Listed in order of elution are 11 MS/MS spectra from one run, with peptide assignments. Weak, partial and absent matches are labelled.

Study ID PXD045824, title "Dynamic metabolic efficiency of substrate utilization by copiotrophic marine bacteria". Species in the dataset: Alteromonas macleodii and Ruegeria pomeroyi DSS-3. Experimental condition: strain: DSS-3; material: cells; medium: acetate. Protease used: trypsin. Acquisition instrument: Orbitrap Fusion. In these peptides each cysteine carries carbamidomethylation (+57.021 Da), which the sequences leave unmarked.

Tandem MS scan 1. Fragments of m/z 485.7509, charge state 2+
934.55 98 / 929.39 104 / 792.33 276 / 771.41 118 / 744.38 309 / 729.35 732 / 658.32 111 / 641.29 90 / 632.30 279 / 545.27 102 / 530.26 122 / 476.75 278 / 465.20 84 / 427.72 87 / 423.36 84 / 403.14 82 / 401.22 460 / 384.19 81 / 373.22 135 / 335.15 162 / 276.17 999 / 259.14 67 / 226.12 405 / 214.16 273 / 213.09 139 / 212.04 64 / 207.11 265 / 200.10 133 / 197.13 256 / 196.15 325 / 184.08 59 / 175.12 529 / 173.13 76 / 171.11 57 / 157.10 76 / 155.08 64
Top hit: QIAQEPER
Conf.: probable, 95%
Interpreted peaks:
* 729.35 = y6
* 175.12 = y1
* 401.22 = y3
* 476.75 = prec-H2O(2+)
* 214.16 = a2
* 530.26 = y4
* 658.32 = y5
* 641.29 = y5-NH3
* 384.19 = y3-NH3

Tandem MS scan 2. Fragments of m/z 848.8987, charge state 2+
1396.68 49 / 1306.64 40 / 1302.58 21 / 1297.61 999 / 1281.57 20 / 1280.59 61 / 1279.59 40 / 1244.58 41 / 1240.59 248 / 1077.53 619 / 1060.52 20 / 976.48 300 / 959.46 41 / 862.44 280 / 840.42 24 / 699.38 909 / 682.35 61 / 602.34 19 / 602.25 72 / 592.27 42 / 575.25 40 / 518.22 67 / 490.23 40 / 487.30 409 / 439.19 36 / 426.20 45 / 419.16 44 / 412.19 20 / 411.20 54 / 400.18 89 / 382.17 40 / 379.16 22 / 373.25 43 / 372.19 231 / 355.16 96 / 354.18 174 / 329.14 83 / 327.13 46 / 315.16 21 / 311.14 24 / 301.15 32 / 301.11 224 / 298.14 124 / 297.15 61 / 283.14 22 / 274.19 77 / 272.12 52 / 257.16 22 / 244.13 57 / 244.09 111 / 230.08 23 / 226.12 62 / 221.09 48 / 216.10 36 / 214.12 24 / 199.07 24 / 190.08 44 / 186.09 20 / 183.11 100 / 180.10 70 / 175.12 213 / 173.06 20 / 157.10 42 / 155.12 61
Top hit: no peptide assigned

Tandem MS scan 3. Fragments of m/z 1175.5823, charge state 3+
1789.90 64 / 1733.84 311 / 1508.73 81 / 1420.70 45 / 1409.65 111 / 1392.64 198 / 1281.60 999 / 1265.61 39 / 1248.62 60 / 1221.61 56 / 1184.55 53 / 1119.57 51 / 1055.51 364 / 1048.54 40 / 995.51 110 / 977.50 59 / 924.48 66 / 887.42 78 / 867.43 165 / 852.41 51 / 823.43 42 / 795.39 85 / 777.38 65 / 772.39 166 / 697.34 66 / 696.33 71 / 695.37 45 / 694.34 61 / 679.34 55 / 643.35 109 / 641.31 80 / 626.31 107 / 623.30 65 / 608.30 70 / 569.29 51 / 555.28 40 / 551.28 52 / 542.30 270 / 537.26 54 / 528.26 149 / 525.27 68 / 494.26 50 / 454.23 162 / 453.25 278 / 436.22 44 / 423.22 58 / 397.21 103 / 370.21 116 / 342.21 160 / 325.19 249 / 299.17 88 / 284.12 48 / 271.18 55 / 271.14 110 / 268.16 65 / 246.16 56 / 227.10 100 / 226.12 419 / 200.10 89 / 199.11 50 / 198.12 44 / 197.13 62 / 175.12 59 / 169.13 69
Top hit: unassigned
Seems to contain ions of: GAAVAPVEQTAPEPVAEATPQVQPEPADETPAQAR, charge 3, m/z 1174.92; its peaks: y1 175.12, b3 200.10, y2 246.16, b4 299.17, b5 370.21, y5 542.30, y6 643.35, b8 695.37, y7 772.39, b9 823.43, y8 887.42, b10 924.48, b11 995.51, y10 1055.51, y11 1184.55, b13 1221.61, y12 1281.60, y14 1508.73, y16 1733.84, b19 1789.90

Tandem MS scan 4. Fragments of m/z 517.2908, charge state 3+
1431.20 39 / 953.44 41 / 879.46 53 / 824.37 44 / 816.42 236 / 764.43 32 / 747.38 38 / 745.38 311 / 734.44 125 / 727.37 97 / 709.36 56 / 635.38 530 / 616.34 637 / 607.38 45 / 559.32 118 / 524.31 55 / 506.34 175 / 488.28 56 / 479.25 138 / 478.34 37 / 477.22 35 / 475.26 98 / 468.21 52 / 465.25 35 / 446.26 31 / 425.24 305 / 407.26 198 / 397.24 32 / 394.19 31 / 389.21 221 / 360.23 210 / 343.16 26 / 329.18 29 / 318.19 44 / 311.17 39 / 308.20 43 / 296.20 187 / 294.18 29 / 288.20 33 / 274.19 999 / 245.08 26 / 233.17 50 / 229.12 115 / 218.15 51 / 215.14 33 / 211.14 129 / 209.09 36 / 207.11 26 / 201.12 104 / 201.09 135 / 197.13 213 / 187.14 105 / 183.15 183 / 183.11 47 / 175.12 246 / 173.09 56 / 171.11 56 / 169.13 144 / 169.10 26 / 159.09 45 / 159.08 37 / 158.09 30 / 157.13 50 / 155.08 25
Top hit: unidentified

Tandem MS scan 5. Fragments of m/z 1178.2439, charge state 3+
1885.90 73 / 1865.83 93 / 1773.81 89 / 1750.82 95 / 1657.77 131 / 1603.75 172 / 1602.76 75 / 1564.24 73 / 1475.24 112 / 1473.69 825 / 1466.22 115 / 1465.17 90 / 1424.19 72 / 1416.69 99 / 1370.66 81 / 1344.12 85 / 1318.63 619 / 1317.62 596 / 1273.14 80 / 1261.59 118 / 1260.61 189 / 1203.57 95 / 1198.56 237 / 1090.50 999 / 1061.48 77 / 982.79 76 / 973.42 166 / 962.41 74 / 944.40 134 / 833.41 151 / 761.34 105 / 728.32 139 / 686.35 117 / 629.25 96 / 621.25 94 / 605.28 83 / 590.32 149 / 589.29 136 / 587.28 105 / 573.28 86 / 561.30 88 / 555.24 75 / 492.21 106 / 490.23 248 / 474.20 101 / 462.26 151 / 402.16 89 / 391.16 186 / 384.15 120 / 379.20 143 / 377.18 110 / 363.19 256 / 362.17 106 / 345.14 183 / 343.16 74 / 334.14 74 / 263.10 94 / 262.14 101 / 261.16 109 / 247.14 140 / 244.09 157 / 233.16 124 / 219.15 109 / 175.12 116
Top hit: not identified

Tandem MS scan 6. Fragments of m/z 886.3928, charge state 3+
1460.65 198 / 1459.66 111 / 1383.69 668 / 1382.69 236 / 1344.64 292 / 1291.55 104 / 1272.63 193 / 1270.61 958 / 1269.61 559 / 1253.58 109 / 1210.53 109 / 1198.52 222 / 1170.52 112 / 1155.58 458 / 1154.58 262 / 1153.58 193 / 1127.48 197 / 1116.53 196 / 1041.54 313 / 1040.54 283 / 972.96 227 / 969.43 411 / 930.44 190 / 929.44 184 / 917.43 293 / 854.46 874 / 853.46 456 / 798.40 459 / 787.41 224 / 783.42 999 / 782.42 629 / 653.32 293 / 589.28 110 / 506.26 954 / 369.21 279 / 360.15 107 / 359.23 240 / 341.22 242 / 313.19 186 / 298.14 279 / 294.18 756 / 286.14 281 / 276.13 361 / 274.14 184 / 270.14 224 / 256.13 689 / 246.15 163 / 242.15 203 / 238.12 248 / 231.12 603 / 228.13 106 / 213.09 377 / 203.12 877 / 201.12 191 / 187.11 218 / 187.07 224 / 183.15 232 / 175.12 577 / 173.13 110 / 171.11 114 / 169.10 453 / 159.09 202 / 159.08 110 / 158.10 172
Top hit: unknown

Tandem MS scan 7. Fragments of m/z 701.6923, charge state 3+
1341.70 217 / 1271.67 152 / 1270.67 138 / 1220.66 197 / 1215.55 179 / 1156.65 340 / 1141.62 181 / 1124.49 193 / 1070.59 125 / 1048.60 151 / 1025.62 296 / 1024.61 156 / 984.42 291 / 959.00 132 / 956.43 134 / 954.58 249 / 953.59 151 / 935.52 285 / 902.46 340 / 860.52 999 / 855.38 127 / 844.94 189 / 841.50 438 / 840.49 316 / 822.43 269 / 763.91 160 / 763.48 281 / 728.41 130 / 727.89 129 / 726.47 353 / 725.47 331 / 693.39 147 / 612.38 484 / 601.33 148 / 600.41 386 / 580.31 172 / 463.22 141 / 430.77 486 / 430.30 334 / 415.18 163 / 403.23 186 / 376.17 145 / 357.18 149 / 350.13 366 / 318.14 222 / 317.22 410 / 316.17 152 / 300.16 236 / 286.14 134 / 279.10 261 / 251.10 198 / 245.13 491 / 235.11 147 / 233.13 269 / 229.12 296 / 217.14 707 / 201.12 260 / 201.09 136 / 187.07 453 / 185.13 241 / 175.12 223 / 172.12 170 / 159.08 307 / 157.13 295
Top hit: ADVEKYTHPDGREAVFLR
Conf.: uncertain, 55%
Interpreted peaks:
* 187.07 = b2
* 159.08 = a2
* 175.12 = y1
* 844.94 = y14(2+)
* 580.31 = y10(2+)
* 415.18 = b4
* 286.14 = b3
* 959.00 = y16(2+)

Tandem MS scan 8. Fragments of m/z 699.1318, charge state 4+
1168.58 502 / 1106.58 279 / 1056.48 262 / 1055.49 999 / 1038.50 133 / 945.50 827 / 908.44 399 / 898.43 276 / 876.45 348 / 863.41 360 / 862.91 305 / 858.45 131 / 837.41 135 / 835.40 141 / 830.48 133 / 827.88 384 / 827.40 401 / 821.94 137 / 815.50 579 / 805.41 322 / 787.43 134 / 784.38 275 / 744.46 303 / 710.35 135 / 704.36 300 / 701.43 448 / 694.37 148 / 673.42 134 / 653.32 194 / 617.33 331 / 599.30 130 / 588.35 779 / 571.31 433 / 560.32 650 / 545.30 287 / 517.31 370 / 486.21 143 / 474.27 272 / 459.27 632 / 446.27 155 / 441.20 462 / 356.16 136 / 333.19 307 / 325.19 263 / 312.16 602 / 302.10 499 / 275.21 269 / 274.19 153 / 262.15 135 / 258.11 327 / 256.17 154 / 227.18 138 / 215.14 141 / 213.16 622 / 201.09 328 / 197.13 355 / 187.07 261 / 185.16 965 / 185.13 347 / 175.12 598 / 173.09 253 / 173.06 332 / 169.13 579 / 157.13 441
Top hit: no peptide assigned

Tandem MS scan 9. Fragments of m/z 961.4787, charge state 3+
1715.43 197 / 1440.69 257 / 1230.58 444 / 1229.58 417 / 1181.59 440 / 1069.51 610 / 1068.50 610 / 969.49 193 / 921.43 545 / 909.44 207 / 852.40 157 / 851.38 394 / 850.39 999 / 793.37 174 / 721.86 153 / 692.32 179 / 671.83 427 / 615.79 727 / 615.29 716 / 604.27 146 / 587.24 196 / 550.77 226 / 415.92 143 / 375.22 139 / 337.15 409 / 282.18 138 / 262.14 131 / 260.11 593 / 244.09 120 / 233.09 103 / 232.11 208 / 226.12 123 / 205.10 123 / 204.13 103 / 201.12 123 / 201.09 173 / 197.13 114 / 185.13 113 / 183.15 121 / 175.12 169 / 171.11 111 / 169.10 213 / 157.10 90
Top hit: no reliable match

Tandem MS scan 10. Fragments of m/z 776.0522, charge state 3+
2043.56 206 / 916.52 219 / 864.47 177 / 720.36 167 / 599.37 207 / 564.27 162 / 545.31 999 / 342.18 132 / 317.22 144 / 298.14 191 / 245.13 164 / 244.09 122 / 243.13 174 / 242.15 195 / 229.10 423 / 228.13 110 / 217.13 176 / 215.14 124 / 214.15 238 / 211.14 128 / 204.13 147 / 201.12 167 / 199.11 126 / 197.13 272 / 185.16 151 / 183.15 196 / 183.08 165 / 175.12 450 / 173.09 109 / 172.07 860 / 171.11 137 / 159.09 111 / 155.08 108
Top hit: GNLPTVEHVMEAGMALMPMIGK
Conf.: uncertain, 60%
Interpreted peaks:
* 545.31 = y5
* 172.07 = b2
* 204.13 = y2
* 317.22 = y3
* 342.18 = LMP internal

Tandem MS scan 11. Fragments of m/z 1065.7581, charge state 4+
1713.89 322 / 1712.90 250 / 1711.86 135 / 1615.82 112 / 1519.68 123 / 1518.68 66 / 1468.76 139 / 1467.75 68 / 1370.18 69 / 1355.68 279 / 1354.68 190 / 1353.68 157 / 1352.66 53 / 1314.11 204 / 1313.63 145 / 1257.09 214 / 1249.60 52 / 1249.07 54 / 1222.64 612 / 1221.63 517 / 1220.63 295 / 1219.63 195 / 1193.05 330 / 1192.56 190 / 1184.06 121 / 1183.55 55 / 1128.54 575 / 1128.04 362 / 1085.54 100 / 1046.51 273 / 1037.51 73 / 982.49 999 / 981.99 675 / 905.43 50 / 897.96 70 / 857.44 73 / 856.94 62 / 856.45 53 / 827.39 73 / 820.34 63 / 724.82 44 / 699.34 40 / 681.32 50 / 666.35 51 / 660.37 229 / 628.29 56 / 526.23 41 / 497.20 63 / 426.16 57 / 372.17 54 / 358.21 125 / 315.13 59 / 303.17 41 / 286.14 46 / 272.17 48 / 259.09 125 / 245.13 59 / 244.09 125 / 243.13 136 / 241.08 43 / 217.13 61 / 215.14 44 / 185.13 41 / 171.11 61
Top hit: no reliable match